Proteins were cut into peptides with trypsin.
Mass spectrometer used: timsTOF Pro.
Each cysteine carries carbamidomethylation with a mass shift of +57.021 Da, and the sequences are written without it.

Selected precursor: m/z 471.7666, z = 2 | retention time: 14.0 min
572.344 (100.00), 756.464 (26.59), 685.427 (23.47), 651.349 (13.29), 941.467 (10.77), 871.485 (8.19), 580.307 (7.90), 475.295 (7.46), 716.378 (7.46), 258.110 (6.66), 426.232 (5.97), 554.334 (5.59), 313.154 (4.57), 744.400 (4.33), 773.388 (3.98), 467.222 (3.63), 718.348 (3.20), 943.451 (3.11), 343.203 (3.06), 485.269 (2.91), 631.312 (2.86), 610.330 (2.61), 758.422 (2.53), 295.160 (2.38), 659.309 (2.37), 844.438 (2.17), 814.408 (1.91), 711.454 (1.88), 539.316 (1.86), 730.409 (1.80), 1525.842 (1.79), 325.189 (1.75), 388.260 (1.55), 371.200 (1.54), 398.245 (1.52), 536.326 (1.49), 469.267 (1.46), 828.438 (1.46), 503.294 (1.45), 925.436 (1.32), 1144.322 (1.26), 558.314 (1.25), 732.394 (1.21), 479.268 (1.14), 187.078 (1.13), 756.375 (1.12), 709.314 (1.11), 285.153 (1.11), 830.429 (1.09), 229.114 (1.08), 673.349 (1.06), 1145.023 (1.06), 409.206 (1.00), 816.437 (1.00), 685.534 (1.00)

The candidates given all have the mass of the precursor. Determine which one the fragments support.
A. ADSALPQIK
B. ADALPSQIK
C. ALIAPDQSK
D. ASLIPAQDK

Best fit: B

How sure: 99%
What each peak is: 258.110 [b3+] | 313.154 [internal PSQ] | 371.200 [b4+] | 388.260 [y3+] | 475.295 [y4+] | 554.334 [y5-H2O+] | 572.344 [y5+] | 685.427 [y6+] | 756.464 [y7+] | 871.485 [y8+]